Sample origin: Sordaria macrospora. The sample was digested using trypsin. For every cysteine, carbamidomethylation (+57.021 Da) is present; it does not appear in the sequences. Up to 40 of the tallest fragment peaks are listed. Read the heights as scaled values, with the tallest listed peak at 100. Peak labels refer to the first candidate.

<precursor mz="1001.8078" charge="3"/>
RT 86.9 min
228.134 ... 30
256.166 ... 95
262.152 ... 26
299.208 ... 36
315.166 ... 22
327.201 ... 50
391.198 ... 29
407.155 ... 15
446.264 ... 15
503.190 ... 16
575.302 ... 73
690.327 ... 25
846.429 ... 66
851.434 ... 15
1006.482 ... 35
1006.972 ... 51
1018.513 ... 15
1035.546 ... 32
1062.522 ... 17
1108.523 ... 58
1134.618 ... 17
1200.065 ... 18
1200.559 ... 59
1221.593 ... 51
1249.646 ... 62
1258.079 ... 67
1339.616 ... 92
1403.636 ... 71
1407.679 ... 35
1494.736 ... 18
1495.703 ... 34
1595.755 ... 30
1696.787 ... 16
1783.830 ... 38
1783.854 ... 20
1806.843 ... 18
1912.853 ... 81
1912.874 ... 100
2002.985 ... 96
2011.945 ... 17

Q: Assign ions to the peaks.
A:
  228.134 NL internal
  256.166 b3
  299.208 a4
  315.166 y3-H2O
  327.201 b4
  391.198 VGAY internal
  407.155 GAYD internal
  446.264 y4
  503.190 DCNL internal
  575.302 y5
  690.327 y6
  846.429 y7
  1006.482 y17^2
  1108.523 y9
  1200.065 y20^2
  1221.593 y10
  1407.679 y11
  1494.736 y12
  1595.755 y13
  1696.787 y14
  1783.854 y15
  1912.874 y16
  2011.945 y17

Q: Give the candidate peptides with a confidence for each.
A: VVGAYDCNLVESTTSWLFDRN[Deamidated]EIEGK
Match probability: 98%